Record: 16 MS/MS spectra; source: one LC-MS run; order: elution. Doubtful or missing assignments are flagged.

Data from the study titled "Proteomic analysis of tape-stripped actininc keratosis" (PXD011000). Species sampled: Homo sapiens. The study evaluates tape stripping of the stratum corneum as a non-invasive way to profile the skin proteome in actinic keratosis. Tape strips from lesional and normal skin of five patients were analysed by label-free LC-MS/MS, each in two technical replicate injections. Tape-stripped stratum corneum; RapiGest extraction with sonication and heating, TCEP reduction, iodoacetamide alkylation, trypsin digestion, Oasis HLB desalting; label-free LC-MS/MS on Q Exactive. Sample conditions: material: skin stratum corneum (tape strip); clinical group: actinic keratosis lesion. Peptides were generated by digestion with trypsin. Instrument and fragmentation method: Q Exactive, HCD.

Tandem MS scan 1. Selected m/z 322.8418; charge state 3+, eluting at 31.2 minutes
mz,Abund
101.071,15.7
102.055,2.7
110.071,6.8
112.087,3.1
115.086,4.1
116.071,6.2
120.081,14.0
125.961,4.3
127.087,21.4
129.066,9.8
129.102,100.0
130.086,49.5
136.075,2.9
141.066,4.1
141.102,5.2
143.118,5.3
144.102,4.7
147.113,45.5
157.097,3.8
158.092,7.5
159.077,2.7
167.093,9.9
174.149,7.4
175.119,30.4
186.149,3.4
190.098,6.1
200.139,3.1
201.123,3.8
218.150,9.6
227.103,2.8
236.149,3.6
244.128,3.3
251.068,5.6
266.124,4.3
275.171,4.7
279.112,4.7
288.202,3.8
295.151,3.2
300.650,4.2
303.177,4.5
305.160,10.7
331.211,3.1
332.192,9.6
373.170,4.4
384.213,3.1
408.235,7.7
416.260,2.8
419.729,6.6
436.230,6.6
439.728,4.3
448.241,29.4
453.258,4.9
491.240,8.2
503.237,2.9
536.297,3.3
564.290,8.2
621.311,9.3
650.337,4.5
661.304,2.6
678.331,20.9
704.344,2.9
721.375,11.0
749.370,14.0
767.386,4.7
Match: AGAH(cam)LQGGAK
Confidence: 70%
Annotated peaks: 101.07 = a2; 110.07 = imm(H); 129.07 = b2; 129.10 = y1-18; 130.09 = y1-17; 147.11 = y1; 200.14 = y2-18; 201.12 = y2-17; 218.15 = y2; 275.17 = y3; 332.19 = y4; 384.21 = y7^2; 419.73 = y8^2; 436.23 = int H(cam)LQ; 439.73 = y9-17^2; 448.24 = y9^2; 721.38 = a8; 749.37 = b8

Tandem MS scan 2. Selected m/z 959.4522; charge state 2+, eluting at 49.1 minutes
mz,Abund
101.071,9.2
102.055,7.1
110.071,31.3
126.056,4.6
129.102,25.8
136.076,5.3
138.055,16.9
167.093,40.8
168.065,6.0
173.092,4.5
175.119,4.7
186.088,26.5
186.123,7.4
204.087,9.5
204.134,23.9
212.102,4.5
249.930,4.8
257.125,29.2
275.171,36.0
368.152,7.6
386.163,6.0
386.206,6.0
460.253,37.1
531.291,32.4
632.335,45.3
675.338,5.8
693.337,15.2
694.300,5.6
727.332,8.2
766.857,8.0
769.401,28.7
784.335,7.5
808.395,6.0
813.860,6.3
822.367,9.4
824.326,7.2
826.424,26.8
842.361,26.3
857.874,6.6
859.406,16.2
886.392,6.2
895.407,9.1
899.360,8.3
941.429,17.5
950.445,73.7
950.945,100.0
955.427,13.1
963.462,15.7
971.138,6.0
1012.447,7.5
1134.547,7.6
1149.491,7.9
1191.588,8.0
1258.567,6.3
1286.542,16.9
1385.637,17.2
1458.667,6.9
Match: EAGQFGHDIH(cam)HTAGQAGK
Confidence: 40%
Could also be: EAGQFGHDIHH(cam)TAGQAGK (prob. 20%); EAGQFGH(cam)DIHHTAGQAGK (prob. 15%)
Too few site-determining ions to place the modification firmly.
Annotated peaks (first sequence): 101.07 = imm(Q); 102.06 = a1; 110.07 = imm(H); 129.10 = y1-18; 173.09 = a2; 186.09 = int GQ; 186.12 = y2-18; 204.13 = y2; 257.13 = int AGQ; 275.17 = y3; 368.15 = b4-18; 386.16 = b4; 386.21 = y4-17; 460.25 = y5; 531.29 = y6; 632.34 = y7; 693.34 = y13^2; 694.30 = b12^2; 766.86 = y14^2; 769.40 = y8; 813.86 = b15-17^2; 822.37 = b15^2; 824.33 = b8-18; 857.87 = b16^2; 859.41 = y16^2; 886.39 = b17^2; 950.45 = precursor-18^2; 950.95 = precursor-17^2; 955.43 = b9; 963.46 = y9; 1149.49 = b10; 1191.59 = y11; 1258.57 = a11; 1286.54 = b11; 1458.67 = b13

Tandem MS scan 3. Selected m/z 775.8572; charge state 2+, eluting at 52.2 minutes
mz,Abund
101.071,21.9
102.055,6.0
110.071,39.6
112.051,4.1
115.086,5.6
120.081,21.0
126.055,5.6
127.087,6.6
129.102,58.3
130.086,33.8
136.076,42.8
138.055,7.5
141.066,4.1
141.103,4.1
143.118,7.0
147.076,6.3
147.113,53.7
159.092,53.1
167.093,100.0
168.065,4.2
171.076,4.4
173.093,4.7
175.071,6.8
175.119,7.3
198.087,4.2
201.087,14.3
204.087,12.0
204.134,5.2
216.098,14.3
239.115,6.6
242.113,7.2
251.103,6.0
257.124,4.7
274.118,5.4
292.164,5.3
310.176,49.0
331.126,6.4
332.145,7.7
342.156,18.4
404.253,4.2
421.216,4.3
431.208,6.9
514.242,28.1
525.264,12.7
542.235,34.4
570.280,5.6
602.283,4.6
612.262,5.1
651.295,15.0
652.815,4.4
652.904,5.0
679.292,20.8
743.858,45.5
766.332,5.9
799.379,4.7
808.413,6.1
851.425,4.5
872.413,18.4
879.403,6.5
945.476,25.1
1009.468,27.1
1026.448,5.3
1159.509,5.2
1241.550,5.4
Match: AEFH(cam)HSIM(ox)SQYK
Confidence: 75%
Annotated peaks: 101.07 = imm(Q); 102.06 = imm(E); 110.07 = imm(H); 120.08 = imm(F); 129.10 = y1-18; 130.09 = y1-17; 136.08 = imm(Y); 147.11 = y1; 173.09 = a2; 198.09 = int SQ-18; 201.09 = b2; 216.10 = int SQ; 292.16 = y2-18; 310.18 = y2; 332.15 = int H(cam)H; 342.16 = int FH(cam); 421.22 = y3-17; 431.21 = b7-18^2; 514.24 = a4; 525.26 = y4; 542.24 = b4; 570.28 = y9-64^2; 602.28 = y9^2; 612.26 = b10-18^2; 651.30 = a5; 679.29 = b5; 743.86 = precursor-64^2; 766.33 = b6; 872.41 = y7; 879.40 = b7; 945.48 = y8-64; 1009.47 = y8; 1026.45 = b8; 1241.55 = b10

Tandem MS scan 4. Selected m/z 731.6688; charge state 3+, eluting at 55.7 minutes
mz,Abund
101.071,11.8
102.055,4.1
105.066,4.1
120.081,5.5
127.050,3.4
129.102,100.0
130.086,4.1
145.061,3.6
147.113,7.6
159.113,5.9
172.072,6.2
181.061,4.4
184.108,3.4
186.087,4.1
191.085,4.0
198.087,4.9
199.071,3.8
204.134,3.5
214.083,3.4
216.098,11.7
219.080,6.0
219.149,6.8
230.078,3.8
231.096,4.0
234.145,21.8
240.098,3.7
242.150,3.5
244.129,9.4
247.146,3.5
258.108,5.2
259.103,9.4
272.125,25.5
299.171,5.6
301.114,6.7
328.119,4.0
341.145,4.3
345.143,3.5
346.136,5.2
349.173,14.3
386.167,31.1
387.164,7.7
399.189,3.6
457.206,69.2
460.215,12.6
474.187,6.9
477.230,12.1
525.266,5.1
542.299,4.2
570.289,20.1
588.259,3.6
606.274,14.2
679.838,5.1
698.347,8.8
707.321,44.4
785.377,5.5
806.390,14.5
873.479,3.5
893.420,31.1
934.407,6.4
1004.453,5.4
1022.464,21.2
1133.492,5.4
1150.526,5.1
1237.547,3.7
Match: (cam)-VDNALQSGNSQESVTEQDSK
Confidence: 75%
Annotated peaks: 101.07 = imm(Q); 102.06 = imm(E); 127.05 = int SG-18; 129.10 = a1; 130.09 = y1-17; 145.06 = int SG; 147.11 = y1; 172.07 = int GN; 186.09 = int NA; 198.09 = int QS-18; 216.10 = int QS; 230.08 = int DN; 231.10 = int TE; 234.15 = y2; 240.10 = int QE-18; 242.15 = int LQ; 244.13 = a2; 258.11 = int QE; 259.10 = int SGN; 272.13 = b2; 299.17 = int NAL; 301.11 = int DNA; 345.14 = int SQE; 346.14 = int SGNS; 349.17 = y3; 386.17 = b3; 387.16 = int QSGN; 457.21 = b4; 477.23 = y4; 570.29 = b5; 588.26 = y5-18; 606.27 = y5; 698.35 = b6; 707.32 = y6; 785.38 = b7; 806.39 = y7; 893.42 = y8; 1004.45 = y9-18; 1022.46 = y9; 1133.49 = y10-17; 1150.53 = y10; 1237.55 = y11

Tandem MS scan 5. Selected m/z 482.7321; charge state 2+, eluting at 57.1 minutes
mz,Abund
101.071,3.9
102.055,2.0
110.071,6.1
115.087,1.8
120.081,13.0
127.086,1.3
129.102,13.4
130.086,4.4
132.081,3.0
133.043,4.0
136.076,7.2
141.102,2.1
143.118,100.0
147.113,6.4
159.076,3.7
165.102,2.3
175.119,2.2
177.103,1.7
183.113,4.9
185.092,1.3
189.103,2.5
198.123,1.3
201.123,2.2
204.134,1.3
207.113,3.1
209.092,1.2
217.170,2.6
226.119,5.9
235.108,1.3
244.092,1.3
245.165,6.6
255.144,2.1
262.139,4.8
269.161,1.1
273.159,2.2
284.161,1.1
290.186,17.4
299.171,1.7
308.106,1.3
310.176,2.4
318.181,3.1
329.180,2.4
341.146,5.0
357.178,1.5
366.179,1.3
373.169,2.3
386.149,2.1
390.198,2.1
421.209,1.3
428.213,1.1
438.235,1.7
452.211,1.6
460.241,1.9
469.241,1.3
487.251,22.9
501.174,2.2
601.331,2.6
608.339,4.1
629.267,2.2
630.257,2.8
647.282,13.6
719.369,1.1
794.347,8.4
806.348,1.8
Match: (cam)-LFC(cam)PQDK
Confidence: 85%
Calculated mass: 963.4484 Da; Error: +1.3 ppm; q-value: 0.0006
Annotated peaks: 101.07 = imm(Q); 120.08 = imm(F); 129.10 = y1-18; 130.09 = y1-17; 133.04 = imm(C(cam)); 143.12 = a1; 147.11 = y1; 198.12 = int PQ-28; 226.12 = int PQ; 244.09 = int QD; 262.14 = y2; 290.19 = a2; 308.11 = int FC(cam); 318.18 = b2; 341.15 = int PQD; 373.17 = y3-17; 386.15 = int C(cam)PQ; 390.20 = y3; 469.24 = y4-18; 487.25 = y4; 501.17 = int C(cam)PQD; 629.27 = y5-18; 630.26 = y5-17; 647.28 = y5; 794.35 = y6

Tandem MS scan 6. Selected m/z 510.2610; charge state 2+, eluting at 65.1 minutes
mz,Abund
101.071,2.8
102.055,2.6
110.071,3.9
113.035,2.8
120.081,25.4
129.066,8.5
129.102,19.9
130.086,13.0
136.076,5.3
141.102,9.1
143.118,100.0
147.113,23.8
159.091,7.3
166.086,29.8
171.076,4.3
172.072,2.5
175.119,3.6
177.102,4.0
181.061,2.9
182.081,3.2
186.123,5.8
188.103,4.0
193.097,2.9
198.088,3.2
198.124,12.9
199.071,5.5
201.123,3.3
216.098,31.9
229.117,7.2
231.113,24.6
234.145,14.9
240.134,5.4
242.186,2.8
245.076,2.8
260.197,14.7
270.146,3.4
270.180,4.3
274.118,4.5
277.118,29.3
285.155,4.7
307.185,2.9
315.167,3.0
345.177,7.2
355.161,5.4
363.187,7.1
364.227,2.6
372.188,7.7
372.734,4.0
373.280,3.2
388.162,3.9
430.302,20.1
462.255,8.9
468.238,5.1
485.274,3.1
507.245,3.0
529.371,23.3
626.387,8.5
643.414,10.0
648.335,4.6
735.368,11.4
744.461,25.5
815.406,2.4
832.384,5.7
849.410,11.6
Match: (cam)-INSWVESK
Confidence: 90%
Calculated mass: 1018.5084 Da; Error: -0.9 ppm; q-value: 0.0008
Annotated peaks: 102.06 = imm(E); 129.10 = y1-18; 130.09 = y1-17; 143.12 = a1; 147.11 = y1; 159.09 = imm(W); 234.15 = y2; 285.16 = b2; 345.18 = y3-18; 355.16 = b3-17; 363.19 = y3; 372.19 = b3; 388.16 = int NSW; 462.26 = y4; 648.34 = y5; 735.37 = y6; 832.38 = y7-17; 849.41 = y7

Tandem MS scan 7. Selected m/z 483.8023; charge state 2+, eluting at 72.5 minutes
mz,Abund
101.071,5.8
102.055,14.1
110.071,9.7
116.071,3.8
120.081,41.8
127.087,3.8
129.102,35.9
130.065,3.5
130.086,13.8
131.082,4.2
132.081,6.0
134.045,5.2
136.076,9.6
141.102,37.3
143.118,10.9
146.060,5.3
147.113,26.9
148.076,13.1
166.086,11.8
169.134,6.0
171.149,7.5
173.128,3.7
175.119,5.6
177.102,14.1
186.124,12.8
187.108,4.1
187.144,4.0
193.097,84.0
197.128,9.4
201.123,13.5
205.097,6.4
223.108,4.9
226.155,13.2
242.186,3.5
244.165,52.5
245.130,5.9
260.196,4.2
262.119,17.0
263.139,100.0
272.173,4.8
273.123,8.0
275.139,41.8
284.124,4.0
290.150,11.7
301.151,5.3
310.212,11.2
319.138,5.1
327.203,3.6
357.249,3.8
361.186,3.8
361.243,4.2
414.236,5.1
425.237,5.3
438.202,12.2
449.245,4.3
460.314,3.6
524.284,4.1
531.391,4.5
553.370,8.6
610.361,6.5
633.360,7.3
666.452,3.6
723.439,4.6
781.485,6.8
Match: (cam)-KDIPVLPK
Confidence: 75%
Could also be: K(cam)DIPVLPK (prob. 15%)
Too few site-determining ions to place the modification firmly.
Annotated peaks (first sequence): 129.10 = y1-18; 130.09 = y1-17; 147.11 = y1; 186.12 = b1; 226.16 = y2-18; 244.17 = y2; 284.12 = b2-17; 301.15 = b2; 357.25 = y3; 414.24 = b3; 553.37 = y5; 610.36 = b5; 666.45 = y6; 723.44 = b6; 781.49 = y7

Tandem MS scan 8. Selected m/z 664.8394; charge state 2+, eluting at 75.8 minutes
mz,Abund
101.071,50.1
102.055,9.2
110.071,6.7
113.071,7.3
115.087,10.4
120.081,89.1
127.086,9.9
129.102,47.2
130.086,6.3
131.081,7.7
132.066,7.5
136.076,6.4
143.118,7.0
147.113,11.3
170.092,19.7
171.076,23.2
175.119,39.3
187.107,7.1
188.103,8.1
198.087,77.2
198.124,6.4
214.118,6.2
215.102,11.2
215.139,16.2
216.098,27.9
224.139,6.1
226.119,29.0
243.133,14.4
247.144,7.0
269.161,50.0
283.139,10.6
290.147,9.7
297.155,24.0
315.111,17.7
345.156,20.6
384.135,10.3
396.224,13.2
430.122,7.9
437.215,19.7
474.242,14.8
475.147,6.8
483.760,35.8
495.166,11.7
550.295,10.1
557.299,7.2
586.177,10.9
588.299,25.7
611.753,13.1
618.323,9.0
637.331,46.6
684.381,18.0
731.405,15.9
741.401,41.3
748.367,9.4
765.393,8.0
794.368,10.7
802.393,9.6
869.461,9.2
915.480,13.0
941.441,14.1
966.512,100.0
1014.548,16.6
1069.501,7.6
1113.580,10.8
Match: (cam)-ASFPQGPIGGANR
Confidence: 65%
Annotated peaks: 101.07 = a1; 120.08 = imm(F); 175.12 = y1; 188.10 = a2; 198.09 = b2-18; 198.12 = int PQ-28; 216.10 = b2; 226.12 = int PQ; 283.14 = int PQG; 345.16 = b3-18; 396.22 = int QGPI; 474.24 = y5; 483.76 = y10^2; 550.30 = int PQGPIG; 557.30 = y11^2; 684.38 = y7; 741.40 = y8; 869.46 = y9; 966.51 = y10; 1113.58 = y11

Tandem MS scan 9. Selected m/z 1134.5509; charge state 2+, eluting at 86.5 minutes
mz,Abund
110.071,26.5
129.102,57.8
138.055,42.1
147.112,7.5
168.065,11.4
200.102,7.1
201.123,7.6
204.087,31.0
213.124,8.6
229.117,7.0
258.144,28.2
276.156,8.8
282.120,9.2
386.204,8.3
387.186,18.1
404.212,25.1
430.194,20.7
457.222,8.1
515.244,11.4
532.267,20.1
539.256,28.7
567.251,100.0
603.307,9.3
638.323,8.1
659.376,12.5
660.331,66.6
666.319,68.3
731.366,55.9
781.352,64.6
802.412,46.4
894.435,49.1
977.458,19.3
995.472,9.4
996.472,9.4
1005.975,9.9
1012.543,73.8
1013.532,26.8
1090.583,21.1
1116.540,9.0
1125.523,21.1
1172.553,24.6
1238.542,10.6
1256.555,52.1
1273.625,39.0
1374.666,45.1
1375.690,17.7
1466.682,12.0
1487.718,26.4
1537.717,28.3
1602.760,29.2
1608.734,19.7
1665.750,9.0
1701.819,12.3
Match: (cam)-VTGDHVDLTTC(cam)PLAAGAQQEK
Confidence: 70%
Annotated peaks: 110.07 = imm(H); 129.10 = a1; 147.11 = y1; 200.10 = int AQ; 201.12 = int DL-28; 229.12 = int DL; 258.14 = b2; 276.16 = y2; 386.20 = y3-18; 387.19 = y3-17; 404.21 = y3; 430.19 = b4; 515.24 = y4-17; 532.27 = y4; 539.26 = a5; 567.25 = b5; 603.31 = y5; 638.32 = a6; 660.33 = y6; 666.32 = b6; 731.37 = y7; 781.35 = b7; 802.41 = y8; 894.44 = b8; 977.46 = y18^2; 995.47 = b9; 996.47 = b9 13C; 1005.98 = y19^2; 1012.54 = y10; 1125.52 = precursor-18^2; 1172.55 = y11; 1238.54 = b11-18; 1256.56 = b11; 1273.63 = y12; 1374.67 = y13; 1466.68 = b13; 1537.72 = b14; 1602.76 = y15; 1701.82 = y16

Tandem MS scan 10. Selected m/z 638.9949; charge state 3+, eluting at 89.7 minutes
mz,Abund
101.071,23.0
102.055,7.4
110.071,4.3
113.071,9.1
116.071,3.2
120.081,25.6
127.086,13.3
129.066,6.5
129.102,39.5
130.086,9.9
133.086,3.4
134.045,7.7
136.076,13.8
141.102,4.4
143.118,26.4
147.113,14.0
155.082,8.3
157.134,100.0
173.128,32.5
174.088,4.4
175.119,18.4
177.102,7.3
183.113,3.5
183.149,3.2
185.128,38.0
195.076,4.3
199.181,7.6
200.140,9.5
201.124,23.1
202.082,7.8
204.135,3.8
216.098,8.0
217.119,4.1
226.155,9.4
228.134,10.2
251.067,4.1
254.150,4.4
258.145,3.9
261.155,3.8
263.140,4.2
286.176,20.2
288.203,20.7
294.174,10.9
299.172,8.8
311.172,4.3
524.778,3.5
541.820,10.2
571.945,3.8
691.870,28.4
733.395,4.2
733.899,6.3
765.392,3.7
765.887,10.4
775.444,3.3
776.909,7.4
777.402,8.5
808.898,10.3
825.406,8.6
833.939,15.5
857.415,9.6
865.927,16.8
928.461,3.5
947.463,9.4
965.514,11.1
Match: ALNSM(ox)GQDLE(cam)RPLELR
Confidence: 35%
Could also be: ALNSM(ox)GQDLERPLE(cam)LR (prob. 35%)
Too few site-determining ions to place the modification firmly.
Annotated peaks (first sequence): 101.07 = imm(Q); 102.06 = imm(E); 157.13 = a2; 175.12 = y1; 185.13 = b2; 288.20 = y2; 299.17 = b3; 541.82 = y8^2; 691.87 = y11^2; 733.40 = y12-64^2; 733.90 = y12-64^2 13C; 765.39 = y12^2; 857.42 = y14-17^2; 865.93 = y14^2

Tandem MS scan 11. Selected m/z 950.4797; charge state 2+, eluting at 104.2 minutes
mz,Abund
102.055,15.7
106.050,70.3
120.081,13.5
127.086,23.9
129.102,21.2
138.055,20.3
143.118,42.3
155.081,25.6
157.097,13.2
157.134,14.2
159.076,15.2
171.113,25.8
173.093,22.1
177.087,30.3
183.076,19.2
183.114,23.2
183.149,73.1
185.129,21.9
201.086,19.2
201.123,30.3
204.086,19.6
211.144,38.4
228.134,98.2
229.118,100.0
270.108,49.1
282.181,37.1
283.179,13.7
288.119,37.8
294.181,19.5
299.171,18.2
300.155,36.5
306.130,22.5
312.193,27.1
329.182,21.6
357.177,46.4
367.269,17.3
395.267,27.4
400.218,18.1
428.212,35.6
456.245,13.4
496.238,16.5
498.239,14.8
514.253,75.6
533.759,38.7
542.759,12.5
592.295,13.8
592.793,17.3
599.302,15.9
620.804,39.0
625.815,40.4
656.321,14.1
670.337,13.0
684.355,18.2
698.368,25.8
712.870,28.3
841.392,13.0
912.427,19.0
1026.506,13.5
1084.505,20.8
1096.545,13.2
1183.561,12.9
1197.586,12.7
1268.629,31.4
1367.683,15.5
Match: LAPITSDPTEATAVGAVEAS
Confidence: 99%
Calculated mass: 1898.9473 Da; Error: -1.3 ppm; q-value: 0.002
Annotated peaks: 102.06 = imm(E); 106.05 = y1; 157.13 = a2; 159.08 = y2-18; 177.09 = y2; 185.13 = b2; 228.13 = int AVG; 282.18 = b3; 288.12 = y3-18; 294.18 = int PIT-18; 299.17 = int AVGA; 300.16 = int AVE; 306.13 = y3; 312.19 = int PIT; 329.18 = int TAVG; 357.18 = int GAVE; 367.27 = a4; 395.27 = b4; 514.25 = int PITSD; 698.37 = b7; 1096.55 = b11; 1197.59 = b12; 1268.63 = b13; 1367.68 = b14

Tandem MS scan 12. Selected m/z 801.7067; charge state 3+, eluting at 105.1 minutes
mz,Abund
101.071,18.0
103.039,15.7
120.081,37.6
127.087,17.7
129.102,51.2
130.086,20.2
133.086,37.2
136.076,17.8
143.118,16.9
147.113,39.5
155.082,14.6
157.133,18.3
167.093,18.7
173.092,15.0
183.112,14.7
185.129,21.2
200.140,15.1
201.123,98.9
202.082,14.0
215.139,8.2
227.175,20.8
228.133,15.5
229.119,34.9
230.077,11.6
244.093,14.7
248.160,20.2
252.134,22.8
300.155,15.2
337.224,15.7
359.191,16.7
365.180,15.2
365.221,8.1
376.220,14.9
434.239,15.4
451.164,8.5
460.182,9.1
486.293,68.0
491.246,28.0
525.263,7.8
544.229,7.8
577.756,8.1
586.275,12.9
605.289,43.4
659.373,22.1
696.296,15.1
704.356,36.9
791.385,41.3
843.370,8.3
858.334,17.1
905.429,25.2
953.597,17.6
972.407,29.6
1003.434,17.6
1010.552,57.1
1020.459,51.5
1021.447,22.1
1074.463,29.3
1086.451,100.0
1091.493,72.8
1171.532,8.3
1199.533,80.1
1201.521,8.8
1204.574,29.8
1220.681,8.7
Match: DLTDGH(cam)FENILADNSVNDQTK
Confidence: 65%
Could also be: DLTD(cam)GHFENILADNSVNDQTK (prob. 5%)
Too few site-determining ions to place the modification firmly.
Annotated peaks (first sequence): 101.07 = imm(Q); 120.08 = imm(F); 129.10 = y1-18; 130.09 = y1-17; 147.11 = y1; 157.13 = int LA-28; 185.13 = int LA; 200.14 = int NI-28; 201.12 = a2; 202.08 = int NS; 215.14 = int LT; 227.18 = int IL; 228.13 = int NI; 229.12 = b2; 230.08 = int DN; 244.09 = int EN; 248.16 = y2; 300.16 = int LAD; 359.19 = y3-17; 376.22 = y3; 491.25 = y4; 605.29 = y5; 696.30 = b6; 704.36 = y6; 791.39 = y7; 843.37 = b7; 905.43 = y8; 972.41 = b8; 1003.43 = y9-17; 1020.46 = y9; 1074.46 = y10-17; 1086.45 = b9; 1091.49 = y10; 1171.53 = a10; 1199.53 = b10; 1204.57 = y11

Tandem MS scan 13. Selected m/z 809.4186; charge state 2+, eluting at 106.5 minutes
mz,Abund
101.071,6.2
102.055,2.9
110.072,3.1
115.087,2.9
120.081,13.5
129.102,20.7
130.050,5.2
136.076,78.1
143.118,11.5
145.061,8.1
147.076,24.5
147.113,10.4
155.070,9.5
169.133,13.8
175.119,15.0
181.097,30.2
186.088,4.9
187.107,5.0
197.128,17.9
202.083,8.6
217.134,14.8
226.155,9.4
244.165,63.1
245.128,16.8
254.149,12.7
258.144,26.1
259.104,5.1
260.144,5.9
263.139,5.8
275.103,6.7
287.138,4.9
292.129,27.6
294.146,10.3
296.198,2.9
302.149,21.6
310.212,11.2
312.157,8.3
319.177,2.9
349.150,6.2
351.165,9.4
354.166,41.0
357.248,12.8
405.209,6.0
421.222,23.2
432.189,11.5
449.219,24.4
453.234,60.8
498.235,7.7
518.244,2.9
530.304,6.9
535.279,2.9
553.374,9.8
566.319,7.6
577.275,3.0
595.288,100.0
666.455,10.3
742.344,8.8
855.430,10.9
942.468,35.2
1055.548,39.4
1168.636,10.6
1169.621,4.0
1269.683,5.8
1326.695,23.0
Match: YQGTILSID(-h2o)DNLQR
Confidence: 45%
Could also be: YQGTILSIDD(-h2o)NLQR (prob. 45%)
Too few site-determining ions to place the modification firmly.
Annotated peaks (first sequence): 101.07 = imm(Q); 136.08 = imm(Y); 175.12 = y1; 275.10 = b2-17; 292.13 = b2; 349.15 = b3; 432.19 = b4-18; 530.30 = y4; 742.34 = y6; 855.43 = y7; 942.47 = y8; 1055.55 = y9; 1168.64 = y10; 1269.68 = y11; 1326.70 = y12

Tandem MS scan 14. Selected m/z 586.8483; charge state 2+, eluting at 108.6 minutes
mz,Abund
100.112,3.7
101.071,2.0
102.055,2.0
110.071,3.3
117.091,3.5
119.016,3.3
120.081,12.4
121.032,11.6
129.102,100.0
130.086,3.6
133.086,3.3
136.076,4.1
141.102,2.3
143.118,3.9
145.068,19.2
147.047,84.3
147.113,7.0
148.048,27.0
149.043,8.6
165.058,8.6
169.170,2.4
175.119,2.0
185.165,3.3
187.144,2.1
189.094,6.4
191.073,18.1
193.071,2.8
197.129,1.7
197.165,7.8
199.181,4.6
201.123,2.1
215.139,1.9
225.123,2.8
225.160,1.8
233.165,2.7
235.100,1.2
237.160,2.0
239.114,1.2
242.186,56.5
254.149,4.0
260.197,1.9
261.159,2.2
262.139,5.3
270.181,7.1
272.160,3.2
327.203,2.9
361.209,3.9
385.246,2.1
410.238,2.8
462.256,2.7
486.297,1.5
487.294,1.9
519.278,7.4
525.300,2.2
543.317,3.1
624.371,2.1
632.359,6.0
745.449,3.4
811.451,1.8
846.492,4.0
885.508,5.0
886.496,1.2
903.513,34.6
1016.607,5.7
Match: (cam)-VIGTLLGTVDK
Confidence: 85%
Calculated mass: 1171.6812 Da; Error: +0.7 ppm; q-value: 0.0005
Annotated peaks: 129.10 = a1; 130.09 = y1-17; 147.11 = y1; 187.14 = int TL-28; 197.13 = int TL-18; 201.12 = int TV; 215.14 = int TL; 242.19 = a2; 254.15 = int IGT-18; 262.14 = y2; 270.18 = b2; 272.16 = int IGT; 327.20 = b3; 361.21 = y3; 385.25 = int IGTL; 410.24 = b4-18; 462.26 = y4; 519.28 = y5; 632.36 = y6; 745.45 = y7; 846.49 = y8; 885.51 = y9-18; 886.50 = y9-17; 903.51 = y9; 1016.61 = y10

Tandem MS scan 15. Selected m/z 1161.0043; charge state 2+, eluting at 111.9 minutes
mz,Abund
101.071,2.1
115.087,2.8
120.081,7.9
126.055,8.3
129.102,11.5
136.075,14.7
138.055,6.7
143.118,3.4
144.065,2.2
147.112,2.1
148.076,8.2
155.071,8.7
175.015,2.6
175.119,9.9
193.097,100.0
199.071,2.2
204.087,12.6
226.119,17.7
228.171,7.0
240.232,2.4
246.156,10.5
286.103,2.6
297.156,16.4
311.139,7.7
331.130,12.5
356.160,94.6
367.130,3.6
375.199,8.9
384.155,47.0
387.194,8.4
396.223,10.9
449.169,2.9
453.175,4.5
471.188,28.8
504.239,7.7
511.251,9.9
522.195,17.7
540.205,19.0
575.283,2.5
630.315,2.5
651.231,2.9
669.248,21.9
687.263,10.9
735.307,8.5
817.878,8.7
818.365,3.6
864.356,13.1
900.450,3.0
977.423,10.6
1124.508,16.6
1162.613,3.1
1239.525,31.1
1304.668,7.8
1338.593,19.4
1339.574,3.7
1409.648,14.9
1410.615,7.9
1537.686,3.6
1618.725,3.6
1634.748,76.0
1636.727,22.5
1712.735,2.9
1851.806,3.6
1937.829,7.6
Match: (cam)-YYSSEPQAVDFLEC(cam)AEEAR
Confidence: 70%
Annotated peaks: 101.07 = imm(Q); 120.08 = imm(F); 136.08 = imm(Y); 175.12 = y1; 193.10 = a1; 226.12 = int PQ; 246.16 = y2; 297.16 = int PQA; 356.16 = a2; 375.20 = y3; 384.16 = b2; 396.22 = int PQAV; 453.18 = b3-18; 471.19 = b3; 504.24 = y4; 511.25 = int PQAVD; 540.21 = b4-18; 575.28 = y5; 669.25 = b5-18; 687.26 = b5; 735.31 = y6; 817.88 = y14^2; 864.36 = y7; 977.42 = y8; 1124.51 = y9; 1239.53 = y10; 1338.59 = y11; 1409.65 = y12; 1537.69 = y13; 1634.75 = y14; 1937.83 = y17

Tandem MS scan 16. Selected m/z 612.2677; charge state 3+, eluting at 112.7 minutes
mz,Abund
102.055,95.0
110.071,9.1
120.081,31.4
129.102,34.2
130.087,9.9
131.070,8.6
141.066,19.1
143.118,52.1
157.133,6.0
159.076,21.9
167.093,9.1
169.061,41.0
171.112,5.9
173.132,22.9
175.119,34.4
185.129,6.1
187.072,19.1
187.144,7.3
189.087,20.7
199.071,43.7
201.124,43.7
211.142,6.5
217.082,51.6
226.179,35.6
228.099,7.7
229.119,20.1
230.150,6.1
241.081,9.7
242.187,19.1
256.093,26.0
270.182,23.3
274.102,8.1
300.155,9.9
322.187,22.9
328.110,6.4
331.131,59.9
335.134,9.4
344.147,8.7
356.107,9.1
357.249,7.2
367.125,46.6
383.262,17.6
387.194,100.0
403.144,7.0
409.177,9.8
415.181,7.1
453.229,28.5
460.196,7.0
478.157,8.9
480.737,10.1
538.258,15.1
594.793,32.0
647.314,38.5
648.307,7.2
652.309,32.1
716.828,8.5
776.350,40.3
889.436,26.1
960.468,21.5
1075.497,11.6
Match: EGSEEDLDALEH(cam)MFR
Confidence: 90%
Calculated mass: 1833.7839 Da; Error: -1.5 ppm; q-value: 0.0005
Annotated peaks: 102.06 = a1; 110.07 = imm(H); 120.08 = imm(F); 157.13 = int AL-28; 159.08 = a2; 169.06 = b2-18; 175.12 = y1; 185.13 = int AL; 187.07 = b2; 189.09 = int SE-28; 199.07 = int SE-18; 201.12 = int DL-28; 217.08 = int SE; 229.12 = int DL; 256.09 = b3-18; 274.10 = b3; 300.16 = int LDA; 322.19 = y2; 344.15 = int DLD; 403.14 = b4; 415.18 = int DLDA; 453.23 = y3; 480.74 = y7^2; 538.26 = y8^2; 594.79 = y9^2; 647.31 = y4; 652.31 = y10^2; 716.83 = y11^2; 776.35 = y5; 889.44 = y6; 960.47 = y7; 1075.50 = y8